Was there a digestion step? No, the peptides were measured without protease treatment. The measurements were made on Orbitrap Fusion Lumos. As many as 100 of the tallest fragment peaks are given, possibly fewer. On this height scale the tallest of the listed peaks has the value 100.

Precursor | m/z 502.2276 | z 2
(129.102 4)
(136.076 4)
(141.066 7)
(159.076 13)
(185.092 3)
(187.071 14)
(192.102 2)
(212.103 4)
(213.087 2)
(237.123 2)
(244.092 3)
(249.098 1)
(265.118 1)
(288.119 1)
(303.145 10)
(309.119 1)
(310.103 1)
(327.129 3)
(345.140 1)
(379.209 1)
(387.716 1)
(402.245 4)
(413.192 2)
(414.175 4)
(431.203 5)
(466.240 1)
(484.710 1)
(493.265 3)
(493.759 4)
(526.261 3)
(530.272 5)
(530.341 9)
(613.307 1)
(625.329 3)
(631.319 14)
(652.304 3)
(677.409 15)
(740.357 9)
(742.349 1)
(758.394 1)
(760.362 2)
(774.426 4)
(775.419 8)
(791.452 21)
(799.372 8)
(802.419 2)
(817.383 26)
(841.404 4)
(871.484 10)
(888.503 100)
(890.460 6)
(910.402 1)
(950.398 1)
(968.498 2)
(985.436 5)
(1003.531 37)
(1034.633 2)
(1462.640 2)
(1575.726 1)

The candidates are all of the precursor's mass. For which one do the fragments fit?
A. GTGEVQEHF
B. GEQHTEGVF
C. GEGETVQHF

The answer is C.

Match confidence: 99%
Annotation: 159.076 (a2); 187.071 (b2); 244.092 (b3); 288.119 (internal GET); 303.145 (y2); 413.192 (y3-H2O); 414.175 (y3-NH3); 431.203 (y3); 466.240 (internal TVQH); 530.272 (y4); 613.307 (y5-H2O); 631.319 (y5); 742.349 (y6-H2O); 760.362 (y6); 799.372 (y7-H2O); 817.383 (y7)
Looks chimeric with: DPNFKNRL, charge 2, m/z 502.27; its peaks: 213.087 (b2); 327.129 (b3); 402.245 (y3); 530.341 (y4); 677.409 (y5); 791.452 (y6); 888.503 (y7)